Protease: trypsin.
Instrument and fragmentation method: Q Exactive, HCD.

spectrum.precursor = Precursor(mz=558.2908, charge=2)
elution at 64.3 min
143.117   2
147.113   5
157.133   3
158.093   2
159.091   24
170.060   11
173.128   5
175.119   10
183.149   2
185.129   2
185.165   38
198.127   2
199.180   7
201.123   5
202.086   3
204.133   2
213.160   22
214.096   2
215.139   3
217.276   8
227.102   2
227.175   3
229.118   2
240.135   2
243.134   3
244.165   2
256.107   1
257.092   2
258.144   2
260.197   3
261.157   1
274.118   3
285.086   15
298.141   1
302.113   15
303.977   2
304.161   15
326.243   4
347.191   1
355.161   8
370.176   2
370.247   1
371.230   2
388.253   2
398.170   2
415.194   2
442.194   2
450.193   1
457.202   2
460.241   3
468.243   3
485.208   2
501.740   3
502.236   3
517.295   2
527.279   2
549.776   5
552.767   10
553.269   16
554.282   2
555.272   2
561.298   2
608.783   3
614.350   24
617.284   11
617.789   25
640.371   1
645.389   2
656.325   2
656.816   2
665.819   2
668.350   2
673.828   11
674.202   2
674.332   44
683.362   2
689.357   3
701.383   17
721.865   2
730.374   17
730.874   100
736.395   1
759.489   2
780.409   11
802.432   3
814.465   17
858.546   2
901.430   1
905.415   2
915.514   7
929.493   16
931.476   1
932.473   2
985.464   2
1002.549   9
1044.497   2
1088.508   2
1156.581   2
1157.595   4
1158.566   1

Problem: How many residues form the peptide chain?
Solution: Residue count: 9.

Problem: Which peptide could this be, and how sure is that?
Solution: WDLSPEQIK, very strong

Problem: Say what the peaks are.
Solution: 147.113 = y1 | 159.091 = immonium W | 260.197 = y2 | 274.118 = a2 | 302.113 = b2 | 355.161 = PEQ internal | 370.247 = y3-18 | 371.230 = y3-17 | 388.253 = y3 | 415.194 = b3 | 442.194 = SPEQ internal | 468.243 = PEQI internal | 517.295 = y4 | 549.776 = precursor-17^2 | 614.350 = y5 | 701.383 = y6 | 814.465 = y7 | 929.493 = y8

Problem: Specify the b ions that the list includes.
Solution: b2 and b3.

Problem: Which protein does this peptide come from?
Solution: Neurolysin, mitochondrial (NLN, A2VDQ5), residues 50 to 58.

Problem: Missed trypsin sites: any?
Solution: No missed cleavages.